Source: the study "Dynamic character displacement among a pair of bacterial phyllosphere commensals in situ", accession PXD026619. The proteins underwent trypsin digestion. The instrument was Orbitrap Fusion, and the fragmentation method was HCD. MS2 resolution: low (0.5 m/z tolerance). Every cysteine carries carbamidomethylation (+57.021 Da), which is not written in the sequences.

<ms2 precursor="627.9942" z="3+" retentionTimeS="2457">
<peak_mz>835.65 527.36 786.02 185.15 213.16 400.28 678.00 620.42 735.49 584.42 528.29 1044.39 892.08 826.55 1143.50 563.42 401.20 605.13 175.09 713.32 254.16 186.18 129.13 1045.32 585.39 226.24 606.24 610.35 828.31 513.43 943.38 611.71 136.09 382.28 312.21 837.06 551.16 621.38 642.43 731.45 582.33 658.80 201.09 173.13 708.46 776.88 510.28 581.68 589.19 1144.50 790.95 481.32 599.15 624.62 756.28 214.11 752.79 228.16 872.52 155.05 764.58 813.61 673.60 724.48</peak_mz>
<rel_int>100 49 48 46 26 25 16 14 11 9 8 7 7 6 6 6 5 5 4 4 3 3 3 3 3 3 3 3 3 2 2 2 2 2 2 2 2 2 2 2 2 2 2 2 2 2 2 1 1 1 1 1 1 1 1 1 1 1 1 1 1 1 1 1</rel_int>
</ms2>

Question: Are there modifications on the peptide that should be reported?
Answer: Negative.

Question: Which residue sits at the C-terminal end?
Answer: It is arginine (R).

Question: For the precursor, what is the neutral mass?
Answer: The value is 1880.961 Da, the product of (m/z − 1.00728) and 3.

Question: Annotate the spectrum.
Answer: 175.09: y1 +R; 527.36: y5; 563.42: y10(2+); 620.42: y11(2+) +N; 678.00: y12(2+) +D; 735.49: y13(2+) +D; 786.02: y14(2+) +T; 835.65: y15(2+) +V; 892.08: y16(2+) +I; 213.16: b2 +VI; 312.21: b3 +V; 185.15: a2

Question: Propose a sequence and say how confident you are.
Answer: VIVTDDNPRTEDPAAIR
Reliability: firm